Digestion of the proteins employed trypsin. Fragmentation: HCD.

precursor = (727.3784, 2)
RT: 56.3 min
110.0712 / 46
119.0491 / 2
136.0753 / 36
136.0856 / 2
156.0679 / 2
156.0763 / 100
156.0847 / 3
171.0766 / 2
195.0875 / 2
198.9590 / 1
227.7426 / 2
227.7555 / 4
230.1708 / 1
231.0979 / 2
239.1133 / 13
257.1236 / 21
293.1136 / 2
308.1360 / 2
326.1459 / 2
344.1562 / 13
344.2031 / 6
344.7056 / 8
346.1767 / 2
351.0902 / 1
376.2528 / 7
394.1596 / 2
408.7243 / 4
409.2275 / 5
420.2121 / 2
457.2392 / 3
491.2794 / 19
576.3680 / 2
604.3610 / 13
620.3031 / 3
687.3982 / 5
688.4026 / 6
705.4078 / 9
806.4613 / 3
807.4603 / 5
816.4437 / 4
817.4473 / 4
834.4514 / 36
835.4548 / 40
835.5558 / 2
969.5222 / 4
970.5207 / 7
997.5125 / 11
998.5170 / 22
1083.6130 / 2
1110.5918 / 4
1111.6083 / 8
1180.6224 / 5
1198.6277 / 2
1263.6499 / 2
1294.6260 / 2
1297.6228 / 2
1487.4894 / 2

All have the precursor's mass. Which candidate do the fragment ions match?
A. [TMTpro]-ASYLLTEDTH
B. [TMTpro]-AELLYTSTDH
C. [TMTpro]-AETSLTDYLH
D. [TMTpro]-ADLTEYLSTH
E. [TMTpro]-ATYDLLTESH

(D)
Per candidate, the matched b and y ions number 3 for A, 2 for B, 3 for C, 12 for D and 2 for E.

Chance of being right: 99%
Assigned peaks: immonium H at 110.0712, immonium Y at 136.0753, y_1 at 156.0763, internal TE at 231.0979, y_2-H2O at 239.1133, y_2 at 257.1236, internal EY at 293.1136, y_3-H2O at 326.1459, y_3 at 344.1562, b_1 at 376.2528, internal TEY at 394.1596, y_4 at 457.2392, b_2 at 491.2794, a_3 at 576.3680, b_3 at 604.3610, y_5 at 620.3031, b_4-H2O at 687.3982, b_4 at 705.4078, a_5 at 806.4613, b_5-H2O at 816.4437, b_5-H2O+i at 817.4473, b_5 at 834.4514, a_6 at 969.5222, b_6 at 997.5125, b_7 at 1110.5918